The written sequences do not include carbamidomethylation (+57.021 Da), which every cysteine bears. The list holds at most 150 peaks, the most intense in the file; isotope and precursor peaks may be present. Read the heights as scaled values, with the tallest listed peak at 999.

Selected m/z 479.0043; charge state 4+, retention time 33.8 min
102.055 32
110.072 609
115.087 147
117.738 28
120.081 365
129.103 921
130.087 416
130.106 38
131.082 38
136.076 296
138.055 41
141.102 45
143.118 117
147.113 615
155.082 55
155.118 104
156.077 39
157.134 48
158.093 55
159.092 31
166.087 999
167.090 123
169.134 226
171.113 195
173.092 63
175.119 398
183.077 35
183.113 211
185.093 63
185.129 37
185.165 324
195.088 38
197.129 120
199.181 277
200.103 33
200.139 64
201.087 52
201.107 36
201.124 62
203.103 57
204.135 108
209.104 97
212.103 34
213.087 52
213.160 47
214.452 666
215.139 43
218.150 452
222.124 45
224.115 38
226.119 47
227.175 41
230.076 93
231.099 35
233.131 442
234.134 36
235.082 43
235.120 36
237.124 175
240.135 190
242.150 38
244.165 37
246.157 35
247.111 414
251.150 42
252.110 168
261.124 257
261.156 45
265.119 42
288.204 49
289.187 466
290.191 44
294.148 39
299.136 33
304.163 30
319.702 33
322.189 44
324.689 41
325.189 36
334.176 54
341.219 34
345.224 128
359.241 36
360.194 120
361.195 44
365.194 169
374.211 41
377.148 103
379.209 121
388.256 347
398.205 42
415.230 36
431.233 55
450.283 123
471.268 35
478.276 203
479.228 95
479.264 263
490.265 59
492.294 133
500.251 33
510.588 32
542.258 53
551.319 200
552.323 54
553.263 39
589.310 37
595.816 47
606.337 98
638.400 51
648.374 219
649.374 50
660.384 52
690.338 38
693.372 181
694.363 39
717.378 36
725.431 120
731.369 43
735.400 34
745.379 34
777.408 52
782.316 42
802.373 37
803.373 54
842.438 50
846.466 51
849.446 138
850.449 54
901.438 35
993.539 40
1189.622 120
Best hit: VM(ox)ILNHPDKGGSPYVAAK
Confidence: confident
Formula: C85H137N23O25S; Error: +0.2 ppm; Intensity explained: 41%; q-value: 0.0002; Protein: DnaJ homolog subfamily C member 15 (DNAJC15, Q9Y5T4); Order not shown by the fragments: V1-M2, L4-H6, P7-K9
Interpreted peaks:
* 129.103 = y1-H2O
* 147.113 = y1
* 110.072 = immonium H
* 289.187 = y3
* 218.150 = y2
* 130.087 = y1-NH3
* 247.111 = b2
* 388.256 = y4
* 136.076 = immonium Y
* 648.374 = y6
* 183.113 = b2-CH4SO
* 478.276 = internal ILNH
* 551.319 = y5
* 365.194 = internal LNH
* 849.446 = y9
* 360.194 = b3
* 1189.622 = y12
* 200.139 = y2-H2O
* 201.124 = y2-NH3
* 334.176 = internal YVA
* 552.323 = y5 13C
* 850.449 = y9 13C
* 542.258 = internal PDKGGS
* 660.384 = b6-CH4SO
* 777.408 = y15++
* 649.374 = y6 13C
* 361.195 = b3 13C
* 290.191 = y3 13C
* 398.205 = internal PDKG
* 374.211 = internal M(ox)IL
* 324.689 = y6++
* 242.150 = internal VAA
* 130.106 = y1-H2O 13C
* 341.219 = internal ILN
* 735.400 = y7
* 299.136 = internal GGSP

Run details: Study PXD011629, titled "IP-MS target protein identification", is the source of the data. Sample conditions: material: SDS-PAGE gel band of immunoprecipitate; treatment: immunoprecipitation with monoclonal antibody; extract: antibody pull-down, in-gel digest. Proteins were digested with trypsin. How were the ions fragmented? By HCD.